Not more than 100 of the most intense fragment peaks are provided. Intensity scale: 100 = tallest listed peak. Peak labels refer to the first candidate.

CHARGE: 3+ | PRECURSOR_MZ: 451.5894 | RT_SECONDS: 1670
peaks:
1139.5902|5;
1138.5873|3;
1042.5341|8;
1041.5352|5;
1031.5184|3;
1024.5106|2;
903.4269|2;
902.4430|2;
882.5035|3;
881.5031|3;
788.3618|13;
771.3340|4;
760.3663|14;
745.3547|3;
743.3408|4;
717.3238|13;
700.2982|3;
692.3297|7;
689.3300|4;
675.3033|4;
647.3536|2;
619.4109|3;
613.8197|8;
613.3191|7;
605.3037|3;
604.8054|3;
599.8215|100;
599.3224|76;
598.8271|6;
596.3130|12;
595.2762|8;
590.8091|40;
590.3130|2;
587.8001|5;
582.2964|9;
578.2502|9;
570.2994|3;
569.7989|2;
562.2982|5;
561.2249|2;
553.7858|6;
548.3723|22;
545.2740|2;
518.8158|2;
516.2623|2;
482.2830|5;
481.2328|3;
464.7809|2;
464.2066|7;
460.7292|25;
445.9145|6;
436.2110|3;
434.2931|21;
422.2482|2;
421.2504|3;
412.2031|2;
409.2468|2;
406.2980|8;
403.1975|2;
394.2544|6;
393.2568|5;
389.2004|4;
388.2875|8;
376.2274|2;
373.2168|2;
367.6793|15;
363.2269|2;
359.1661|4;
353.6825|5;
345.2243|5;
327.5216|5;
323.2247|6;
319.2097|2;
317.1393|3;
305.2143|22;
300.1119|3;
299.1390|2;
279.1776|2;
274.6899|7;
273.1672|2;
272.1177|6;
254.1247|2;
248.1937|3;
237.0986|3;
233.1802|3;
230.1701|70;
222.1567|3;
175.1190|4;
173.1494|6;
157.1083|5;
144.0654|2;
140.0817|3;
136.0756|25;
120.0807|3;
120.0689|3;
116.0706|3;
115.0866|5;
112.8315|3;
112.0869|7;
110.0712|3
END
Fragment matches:
- 548.3723: y2 +PK(tmtpro)
- 274.6899: y2²⁺
- 619.4109: y3 +A
- 518.8158: y6²⁺ +FNR
- 598.8271: y7²⁺ +C(cam)
- 317.1393: b2 +RC(cam)
- 464.2066: b3 +F
- 578.2502: b4 +N
- 367.6793: b5²⁺ +R
- 403.1975: b6²⁺ +A
- 902.4430: b7 +P
- 434.2931: y1-NH3
- 590.3130: y7-NH3²⁺
- 300.1119: b2-NH3
- 561.2249: b4-NH3
- 717.3238: b5-NH3
- 359.1661: b5-NH3²⁺
- 788.3618: b6-NH3
- 436.2110: a3
- 445.9145: prec-NH3³⁺
- 112.0869: immonium R-NH3
- 120.0807: immonium F
- 305.2143: whole tag
Rank 1: RC(cam)FNRAPK(tmtpro), 99%
Mods: carbamidomethylation on C2 and a TMTpro tag on K8 | Monoisotopic mass: 1351.7468 Da | Share of listed intensity explained: 22% | Bond coverage: 7 of 7 | Source protein: Myozenin-2 (Myoz2, Q9JJW5) | Residues: 230-237 | Taxon: Mus musculus | Order not shown by the fragments: none

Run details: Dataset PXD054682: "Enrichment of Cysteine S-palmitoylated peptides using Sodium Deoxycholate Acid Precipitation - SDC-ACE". Species in the dataset: Acyrthosiphon pisum and Mus musculus. The sample: material: tissue membrane protein fraction (pooled TMT mix of six tissues); tmt channels: kidney, heart, brain, liver, brown adipose tissue, white adipose tissue (2 replicates each), tissue mixture; extract: SDC-ACE enriched de-palmitoylated peptides; method: TMTpro labelling, high pH RP fractionation, Orbitrap Exploris 480, HCD; fraction: high pH fraction 04. Proteins were subjected to digestion with trypsin. Fragmentation: HCD.